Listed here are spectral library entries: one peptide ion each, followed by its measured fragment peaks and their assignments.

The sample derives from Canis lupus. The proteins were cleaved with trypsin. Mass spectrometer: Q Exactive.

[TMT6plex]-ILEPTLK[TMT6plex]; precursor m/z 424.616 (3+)
102.055 310 imm. E
110.071 85
112.112 31
120.081 100
136.076 45
153.102 50
169.134 31
171.113 147 internal PT-CO
173.150 35
181.097 75 internal PT-H2O
197.129 79
198.076 38
199.108 64 internal PT
230.170 579 tag ion
258.191 54
288.203 37
315.260 248 a1
342.268 30
343.254 633 b1
367.229 47
369.241 44
375.273 36
376.276 999 y1
416.778 40
418.614 42 parent-H2O³⁺
428.343 78 a2
455.343 31
456.338 637 b2
473.328 80
489.360 548 y2
557.386 175 a3
572.399 40 y3-H2O
584.378 37
585.381 853 b3
590.407 222 y3
600.392 246
669.451 53 y4-H2O
687.459 55 y4
765.471 86 b5-H2O
783.479 47 b5
Match confidence: very high

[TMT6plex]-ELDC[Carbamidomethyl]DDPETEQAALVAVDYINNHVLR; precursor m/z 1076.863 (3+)
101.070 89 imm. Q
136.076 56 imm. Y
175.119 71 y1
200.103 77 internal QA
213.087 63 internal DP
227.103 191 internal PE
231.098 124 internal ET
240.098 75 internal EQ-H2O
258.109 57 internal EQ
271.140 65 internal QAA
310.140 247 internal PET-H2O
311.138 67
328.151 87 internal PET
359.155 92 internal TEQ
359.211 60 b1
472.298 58 b2
524.331 61 y4
537.735 104
585.252 81 internal PETEQ
587.325 142 b3
638.374 56 y5
643.774 111
652.780 87
708.297 190
752.417 107 y6
816.850 338
862.383 159 b5
865.503 75 y7
977.410 999 b6
1028.565 238 y8
1143.592 211 y9
1203.506 264 b8
1242.661 204 y10
1286.544 61 b9-H2O
1304.554 92 b9
1313.698 386 y11
1412.766 243 y12
1433.595 123 b10
1525.851 117 y13
1596.890 79 y14
Match confidence: very high

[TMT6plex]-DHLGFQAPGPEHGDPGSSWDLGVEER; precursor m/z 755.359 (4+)
101.071 377 imm. Q
110.071 684 imm. H
120.081 545 imm. F
136.076 203
155.081 241 internal PG
156.102 193
159.092 964 imm. W
175.119 489 y1
230.170 543 tag ion
241.632 219 b2²⁺
298.174 237 b3²⁺
304.162 407 y2
310.114 210 internal HGD
326.685 807 b4²⁺
345.197 304 b1
376.276 404
381.177 172 internal PGPE
386.221 510
400.219 306 b5²⁺
408.732 463
433.204 188 y3
450.250 275
464.248 999 b6²⁺
482.256 962 b2
499.767 390 b7²⁺
560.361 263
589.293 869 y5
595.340 320 b3
652.361 435 b4
690.282 631
702.378 782 y6
704.397 660
799.429 387 b5
817.405 551 y7
844.404 273 b14²⁺
927.490 267 b6
998.528 292 b7
999.516 210
1010.954 338 y19²⁺
1331.622 677 y12
Match confidence: very high

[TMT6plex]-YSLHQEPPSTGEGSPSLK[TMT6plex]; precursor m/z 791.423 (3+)
101.071 169 imm. Q
110.071 526 imm. H
175.119 86
185.092 104 internal PS
230.171 627 tag ion
248.181 126
282.146 117 internal PPS
337.227 97 y4²⁺
355.161 76 internal QEP
365.709 183 b4²⁺
374.221 189
376.276 406 y1
393.232 82 b1
429.738 289 b5²⁺
480.264 287 b2
489.360 133 y2
494.259 346 b6²⁺
542.787 257 b7²⁺
565.355 129 a3
569.255 111 internal PPSTGE
576.397 159 y3
593.351 527 b3
644.846 83 y11²⁺
673.446 757 y4
684.369 102 y12-H2O²⁺
693.378 999 y12²⁺
702.417 149 a4
730.409 518 b4
747.436 87
760.481 132 y5
817.499 288 y6
830.472 80 a5
858.468 365 b5
959.516 172 a6
987.511 778 b6
1003.564 198 y8
1104.604 88 y9
1191.647 92 y10
1288.697 191 y11
1385.747 163 y12
Match confidence: very high

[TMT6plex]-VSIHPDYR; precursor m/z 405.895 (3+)
110.071 999 imm. H
112.087 14 imm. R-NH3
116.070 14
136.076 51 imm. Y
158.093 29 y1-NH3
175.119 83 y1
185.092 16 internal PD-CO
206.092 24
213.087 41 internal PD
230.170 139 tag ion
247.197 13
248.180 17
251.103 18
273.212 25
275.635 85 y4²⁺
301.243 33 a1
306.635 15
315.186 42
321.156 44 y2-NH3
329.239 83 b1
338.182 485 y2
350.705 29
354.642 12
362.526 32
371.186 17
376.275 81
386.260 23
388.275 28 a2
390.203 13
398.260 41 b2-H2O
416.271 337 b2
453.209 65 y3
489.361 21
501.360 122 a3
511.344 45 b3-H2O
529.355 186 b3
533.236 18 y4-NH3
550.262 144 y4
638.419 21 a4
666.415 17 b4
Match confidence: very high